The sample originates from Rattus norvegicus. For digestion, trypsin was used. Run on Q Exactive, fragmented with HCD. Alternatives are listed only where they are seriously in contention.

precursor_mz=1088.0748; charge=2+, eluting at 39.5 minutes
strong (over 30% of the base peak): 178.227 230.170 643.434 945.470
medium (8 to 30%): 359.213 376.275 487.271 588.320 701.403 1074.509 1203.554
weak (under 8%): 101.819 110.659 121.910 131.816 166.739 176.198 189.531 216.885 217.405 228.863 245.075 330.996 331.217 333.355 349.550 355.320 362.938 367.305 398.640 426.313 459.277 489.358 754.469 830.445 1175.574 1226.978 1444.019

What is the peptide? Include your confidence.
1. [+229.1629]-EQTLEDEEVTEPGLK[+229.1629] 99%

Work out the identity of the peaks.
376.275: y1
489.358: y2
643.434: y4
359.213: b1
487.271: b2
588.320: b3
701.403: b4
830.445: b5
945.470: b6
1074.509: b7
1203.554: b8
754.469: y5-H2O
331.217: a1
459.277: a2
245.075: int. ED
230.170: cleaved tag

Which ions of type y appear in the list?
y1, y2 and y4.

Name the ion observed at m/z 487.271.
The identity of the m/z 487.271 peak is b2: the first 2 residues (EQ), charge 1+.

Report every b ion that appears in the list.
b1, b2, b3, b4, b5, b6, b7 and b8.

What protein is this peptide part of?
IQ motif and ankyrin repeat containing 1 (Iqank1, A0A8I5ZZ17), residues 390 to 404.